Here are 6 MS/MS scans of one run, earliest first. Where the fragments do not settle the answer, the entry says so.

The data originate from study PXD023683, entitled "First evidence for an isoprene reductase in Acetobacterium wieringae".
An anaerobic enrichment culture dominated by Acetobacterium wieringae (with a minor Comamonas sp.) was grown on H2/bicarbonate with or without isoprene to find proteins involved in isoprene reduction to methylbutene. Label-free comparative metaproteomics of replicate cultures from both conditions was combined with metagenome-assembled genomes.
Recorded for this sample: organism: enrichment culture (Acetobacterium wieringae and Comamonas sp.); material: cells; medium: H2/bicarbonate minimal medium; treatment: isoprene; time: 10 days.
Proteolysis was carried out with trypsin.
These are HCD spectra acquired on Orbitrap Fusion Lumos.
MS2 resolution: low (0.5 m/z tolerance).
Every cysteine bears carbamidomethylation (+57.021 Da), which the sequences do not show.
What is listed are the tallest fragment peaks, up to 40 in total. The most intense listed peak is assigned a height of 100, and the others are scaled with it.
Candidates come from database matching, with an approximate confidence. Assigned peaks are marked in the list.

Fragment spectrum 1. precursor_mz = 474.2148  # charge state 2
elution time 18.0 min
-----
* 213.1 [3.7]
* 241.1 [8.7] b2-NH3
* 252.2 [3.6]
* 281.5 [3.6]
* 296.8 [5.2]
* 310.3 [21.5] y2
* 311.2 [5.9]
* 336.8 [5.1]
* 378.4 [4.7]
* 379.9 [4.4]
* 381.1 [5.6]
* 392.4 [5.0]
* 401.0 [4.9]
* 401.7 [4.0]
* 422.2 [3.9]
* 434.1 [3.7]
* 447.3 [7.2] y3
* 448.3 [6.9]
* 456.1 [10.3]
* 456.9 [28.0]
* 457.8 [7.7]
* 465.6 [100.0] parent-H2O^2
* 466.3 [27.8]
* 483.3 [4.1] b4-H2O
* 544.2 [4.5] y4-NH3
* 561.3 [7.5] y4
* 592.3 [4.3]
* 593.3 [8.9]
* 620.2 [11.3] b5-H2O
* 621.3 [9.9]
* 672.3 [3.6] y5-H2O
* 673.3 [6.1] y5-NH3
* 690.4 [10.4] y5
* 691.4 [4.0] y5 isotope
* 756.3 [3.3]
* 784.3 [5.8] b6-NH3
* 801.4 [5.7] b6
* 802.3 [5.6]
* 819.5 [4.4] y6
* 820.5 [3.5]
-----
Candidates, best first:
1. QEENHYK: 0.95
Chemical formula: C40H58N12O15
Matched intensity: 53%

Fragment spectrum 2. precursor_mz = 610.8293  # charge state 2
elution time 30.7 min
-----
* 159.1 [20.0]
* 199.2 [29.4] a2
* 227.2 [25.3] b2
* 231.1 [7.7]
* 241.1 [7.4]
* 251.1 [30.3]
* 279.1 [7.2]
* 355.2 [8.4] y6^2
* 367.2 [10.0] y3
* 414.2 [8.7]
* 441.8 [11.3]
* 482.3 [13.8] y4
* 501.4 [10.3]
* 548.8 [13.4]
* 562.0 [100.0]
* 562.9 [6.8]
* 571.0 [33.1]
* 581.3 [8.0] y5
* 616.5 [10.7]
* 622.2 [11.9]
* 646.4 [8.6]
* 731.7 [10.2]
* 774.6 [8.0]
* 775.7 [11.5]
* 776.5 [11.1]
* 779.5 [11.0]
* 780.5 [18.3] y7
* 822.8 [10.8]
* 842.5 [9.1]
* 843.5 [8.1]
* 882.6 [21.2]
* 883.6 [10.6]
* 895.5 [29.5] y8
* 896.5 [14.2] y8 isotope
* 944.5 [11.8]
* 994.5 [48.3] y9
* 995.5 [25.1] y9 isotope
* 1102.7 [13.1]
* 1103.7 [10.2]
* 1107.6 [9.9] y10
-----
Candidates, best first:
1. ILVDAQVDYGK: 0.99
Chemical formula: C55H89N13O18
Matched intensity: 36%

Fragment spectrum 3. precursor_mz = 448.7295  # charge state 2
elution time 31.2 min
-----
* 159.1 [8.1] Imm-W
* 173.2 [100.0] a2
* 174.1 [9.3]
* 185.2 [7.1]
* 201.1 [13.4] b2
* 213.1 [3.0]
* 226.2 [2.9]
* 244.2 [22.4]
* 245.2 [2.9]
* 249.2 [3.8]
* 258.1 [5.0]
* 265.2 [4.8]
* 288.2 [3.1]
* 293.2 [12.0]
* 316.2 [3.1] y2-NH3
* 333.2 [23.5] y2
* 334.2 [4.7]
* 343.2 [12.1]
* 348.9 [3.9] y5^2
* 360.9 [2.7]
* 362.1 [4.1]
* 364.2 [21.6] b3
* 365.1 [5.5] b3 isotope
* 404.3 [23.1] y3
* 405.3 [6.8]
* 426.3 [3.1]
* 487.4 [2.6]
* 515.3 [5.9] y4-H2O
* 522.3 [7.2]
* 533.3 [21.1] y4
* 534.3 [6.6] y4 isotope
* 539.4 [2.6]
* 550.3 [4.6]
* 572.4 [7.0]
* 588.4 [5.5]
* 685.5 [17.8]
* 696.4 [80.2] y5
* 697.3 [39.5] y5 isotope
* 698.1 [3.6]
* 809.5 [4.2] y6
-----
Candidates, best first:
1. SLYEAWK: 0.85
Chemical formula: C43H61N9O12
Matched intensity: 69%

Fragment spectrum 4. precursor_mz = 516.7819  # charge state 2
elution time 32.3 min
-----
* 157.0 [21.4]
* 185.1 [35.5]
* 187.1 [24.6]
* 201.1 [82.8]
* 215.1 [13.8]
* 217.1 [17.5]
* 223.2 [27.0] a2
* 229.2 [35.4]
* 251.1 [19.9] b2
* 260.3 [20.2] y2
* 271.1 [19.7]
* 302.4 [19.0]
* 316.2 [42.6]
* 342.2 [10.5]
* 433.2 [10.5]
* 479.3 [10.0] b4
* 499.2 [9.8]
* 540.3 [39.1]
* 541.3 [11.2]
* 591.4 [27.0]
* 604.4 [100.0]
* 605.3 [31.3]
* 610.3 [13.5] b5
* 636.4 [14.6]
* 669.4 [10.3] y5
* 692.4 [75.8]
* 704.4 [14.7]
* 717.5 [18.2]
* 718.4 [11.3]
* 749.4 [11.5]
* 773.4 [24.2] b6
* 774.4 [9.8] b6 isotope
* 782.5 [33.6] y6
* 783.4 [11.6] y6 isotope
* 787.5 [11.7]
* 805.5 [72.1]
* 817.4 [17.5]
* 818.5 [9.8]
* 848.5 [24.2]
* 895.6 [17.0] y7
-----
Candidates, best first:
1. HILDMYIK: 0.90
Chemical formula: C48H77N11O12S
Matched intensity: 19%

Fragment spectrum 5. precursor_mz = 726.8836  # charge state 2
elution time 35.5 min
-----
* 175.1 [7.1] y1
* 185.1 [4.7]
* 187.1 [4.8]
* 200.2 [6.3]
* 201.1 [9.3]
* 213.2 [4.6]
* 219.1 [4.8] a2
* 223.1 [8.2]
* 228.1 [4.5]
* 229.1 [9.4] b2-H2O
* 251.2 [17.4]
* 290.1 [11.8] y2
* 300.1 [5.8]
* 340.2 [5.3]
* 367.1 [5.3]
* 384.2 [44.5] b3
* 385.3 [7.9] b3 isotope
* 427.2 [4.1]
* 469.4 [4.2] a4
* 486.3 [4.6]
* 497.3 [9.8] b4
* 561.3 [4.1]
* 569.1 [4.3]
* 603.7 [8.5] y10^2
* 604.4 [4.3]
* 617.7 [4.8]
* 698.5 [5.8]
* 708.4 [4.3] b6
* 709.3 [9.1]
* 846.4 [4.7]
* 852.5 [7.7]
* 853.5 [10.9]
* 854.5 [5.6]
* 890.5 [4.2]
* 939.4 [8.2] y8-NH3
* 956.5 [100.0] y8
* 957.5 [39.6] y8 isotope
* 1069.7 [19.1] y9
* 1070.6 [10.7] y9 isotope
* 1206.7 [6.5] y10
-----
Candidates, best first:
1. FVHLPNILNDDR: 0.95
Chemical formula: C65H101N19O19
Matched intensity: 66%

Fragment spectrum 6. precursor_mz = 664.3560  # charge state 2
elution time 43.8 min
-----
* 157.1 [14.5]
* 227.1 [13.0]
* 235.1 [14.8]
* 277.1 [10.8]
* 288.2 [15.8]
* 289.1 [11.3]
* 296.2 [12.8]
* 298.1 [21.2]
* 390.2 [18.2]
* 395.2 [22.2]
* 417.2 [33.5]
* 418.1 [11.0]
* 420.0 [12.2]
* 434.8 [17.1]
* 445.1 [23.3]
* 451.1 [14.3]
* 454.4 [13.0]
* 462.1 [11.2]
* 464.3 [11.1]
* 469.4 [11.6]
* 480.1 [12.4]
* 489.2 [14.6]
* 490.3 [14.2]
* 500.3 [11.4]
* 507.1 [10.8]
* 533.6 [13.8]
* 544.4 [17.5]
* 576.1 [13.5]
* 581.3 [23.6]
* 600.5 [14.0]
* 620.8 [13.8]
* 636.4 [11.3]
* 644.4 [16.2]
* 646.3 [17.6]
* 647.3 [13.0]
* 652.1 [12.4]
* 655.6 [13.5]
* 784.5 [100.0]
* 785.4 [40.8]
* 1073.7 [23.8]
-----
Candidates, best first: no reliable match